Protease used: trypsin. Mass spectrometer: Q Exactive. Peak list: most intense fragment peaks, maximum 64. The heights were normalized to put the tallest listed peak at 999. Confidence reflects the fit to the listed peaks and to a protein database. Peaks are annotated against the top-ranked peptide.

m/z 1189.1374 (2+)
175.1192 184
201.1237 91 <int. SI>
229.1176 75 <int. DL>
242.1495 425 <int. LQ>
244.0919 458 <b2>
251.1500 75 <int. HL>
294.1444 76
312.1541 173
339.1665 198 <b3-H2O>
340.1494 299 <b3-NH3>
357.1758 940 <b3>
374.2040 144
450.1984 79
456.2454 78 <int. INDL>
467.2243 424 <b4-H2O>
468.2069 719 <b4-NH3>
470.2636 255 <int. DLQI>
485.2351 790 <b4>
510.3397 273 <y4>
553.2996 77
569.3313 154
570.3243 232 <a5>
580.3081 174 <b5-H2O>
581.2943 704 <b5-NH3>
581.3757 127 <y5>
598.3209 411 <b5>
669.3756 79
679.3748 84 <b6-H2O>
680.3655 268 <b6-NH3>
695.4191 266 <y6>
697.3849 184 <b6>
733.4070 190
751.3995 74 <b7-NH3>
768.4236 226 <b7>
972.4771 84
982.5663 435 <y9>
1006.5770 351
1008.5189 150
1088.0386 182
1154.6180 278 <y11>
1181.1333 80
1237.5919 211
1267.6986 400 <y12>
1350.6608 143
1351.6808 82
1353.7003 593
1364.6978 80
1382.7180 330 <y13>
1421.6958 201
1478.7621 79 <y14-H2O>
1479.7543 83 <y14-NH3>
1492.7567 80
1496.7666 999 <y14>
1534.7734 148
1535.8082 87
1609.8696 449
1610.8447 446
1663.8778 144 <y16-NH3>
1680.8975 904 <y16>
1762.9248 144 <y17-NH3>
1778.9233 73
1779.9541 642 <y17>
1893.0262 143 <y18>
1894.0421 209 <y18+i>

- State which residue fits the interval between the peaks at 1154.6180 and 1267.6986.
  The gap is 113.0806, which matches leucine or isoleucine (L/I), residue mass 113.0841.

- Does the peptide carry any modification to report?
  No modification to report.

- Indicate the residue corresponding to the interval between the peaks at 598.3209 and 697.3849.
  Gap: 99.0640 | Match: valine (V) | Residue mass: 99.0684

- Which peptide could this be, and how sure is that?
  QDLQIVAINDLGDSSINAHLLK
Confidence in the match: 99%